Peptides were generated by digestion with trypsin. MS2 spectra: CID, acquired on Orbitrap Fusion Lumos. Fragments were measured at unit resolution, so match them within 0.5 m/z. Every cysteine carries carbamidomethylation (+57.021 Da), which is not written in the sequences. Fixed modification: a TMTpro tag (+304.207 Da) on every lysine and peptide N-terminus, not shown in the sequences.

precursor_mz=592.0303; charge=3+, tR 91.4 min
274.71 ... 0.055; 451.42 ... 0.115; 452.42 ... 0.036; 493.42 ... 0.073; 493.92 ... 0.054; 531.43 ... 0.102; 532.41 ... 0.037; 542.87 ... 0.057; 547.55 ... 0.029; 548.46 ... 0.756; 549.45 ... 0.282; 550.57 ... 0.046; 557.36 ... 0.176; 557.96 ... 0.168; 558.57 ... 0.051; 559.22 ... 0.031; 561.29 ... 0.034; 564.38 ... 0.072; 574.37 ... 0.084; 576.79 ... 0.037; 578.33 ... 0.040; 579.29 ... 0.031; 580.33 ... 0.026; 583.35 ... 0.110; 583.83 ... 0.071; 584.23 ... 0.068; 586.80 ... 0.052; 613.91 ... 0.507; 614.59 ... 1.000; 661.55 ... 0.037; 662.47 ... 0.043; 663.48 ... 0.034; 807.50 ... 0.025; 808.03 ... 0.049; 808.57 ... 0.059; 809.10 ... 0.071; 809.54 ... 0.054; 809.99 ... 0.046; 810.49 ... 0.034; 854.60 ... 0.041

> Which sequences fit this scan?
- ILPPEMQLPK	very high

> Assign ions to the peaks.
548.46 y2
613.91 b8++
549.45 y2 isotope
557.36 b7++
451.42 y1
531.43 b2
493.42 b6++
662.47 b9++
854.60 b5
532.41 b2 isotope
661.55 y3
452.42 y1 isotope

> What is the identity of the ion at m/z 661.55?
Ion: y3. m/z: 661.55. Corresponds to the last 3 residues (LPK), charge 1+.

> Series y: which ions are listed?
y1, y2 and y3.